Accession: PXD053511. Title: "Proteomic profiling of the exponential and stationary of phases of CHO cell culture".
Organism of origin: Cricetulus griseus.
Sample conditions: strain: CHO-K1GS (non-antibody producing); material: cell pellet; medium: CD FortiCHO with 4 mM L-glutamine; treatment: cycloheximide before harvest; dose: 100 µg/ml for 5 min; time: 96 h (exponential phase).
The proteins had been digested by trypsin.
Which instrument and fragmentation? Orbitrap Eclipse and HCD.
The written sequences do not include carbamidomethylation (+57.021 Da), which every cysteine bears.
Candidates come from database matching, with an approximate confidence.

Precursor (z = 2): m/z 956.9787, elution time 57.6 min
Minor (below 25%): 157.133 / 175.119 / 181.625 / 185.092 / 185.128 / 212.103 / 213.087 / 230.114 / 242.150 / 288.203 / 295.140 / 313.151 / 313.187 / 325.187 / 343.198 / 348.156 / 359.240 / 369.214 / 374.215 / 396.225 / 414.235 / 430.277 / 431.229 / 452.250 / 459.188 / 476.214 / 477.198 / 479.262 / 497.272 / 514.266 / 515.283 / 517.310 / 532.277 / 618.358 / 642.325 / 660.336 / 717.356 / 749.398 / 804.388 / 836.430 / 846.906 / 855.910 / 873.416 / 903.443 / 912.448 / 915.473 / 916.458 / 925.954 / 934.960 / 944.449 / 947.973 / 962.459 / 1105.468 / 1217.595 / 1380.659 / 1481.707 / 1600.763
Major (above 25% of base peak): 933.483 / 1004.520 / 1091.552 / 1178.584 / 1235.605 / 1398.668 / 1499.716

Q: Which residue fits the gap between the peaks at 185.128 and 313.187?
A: Taking the difference yields 128.059, in agreement with glutamine (Q), residue mass 128.059.

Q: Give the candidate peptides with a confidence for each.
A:
  ALQTTYGSSAPSMTSAALR [confident]

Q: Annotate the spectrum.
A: 157.133 a2 | 175.119 y1 | 185.092 internal PS | 185.128 b2 | 212.103 internal QT-H2O | 230.114 internal QT | 242.150 internal LQ | 288.203 y2 | 313.187 b3 | 325.187 internal LQT-H2O | 343.198 internal LQT | 359.240 y3 | 396.225 b4-H2O | 414.235 b4 | 430.277 y4 | 497.272 b5-H2O | 515.283 b5 | 517.310 y5 | 618.358 y6 | 660.336 b6-H2O | 717.356 b7-H2O | 749.398 y7 | 804.388 b8-H2O | 836.430 y8 | 855.910 y17-H2O(2+) | 912.448 y18-H2O(2+) | 915.473 y9-H2O | 916.458 y9-NH3 | 933.483 y9 | 947.973 p-H2O(2+) | 962.459 b10-H2O | 1004.520 y10 | 1091.552 y11 | 1178.584 y12 | 1217.595 y13-H2O | 1235.605 y13 | 1380.659 y14-H2O | 1398.668 y14 | 1481.707 y15-H2O | 1499.716 y15 | 1600.763 y16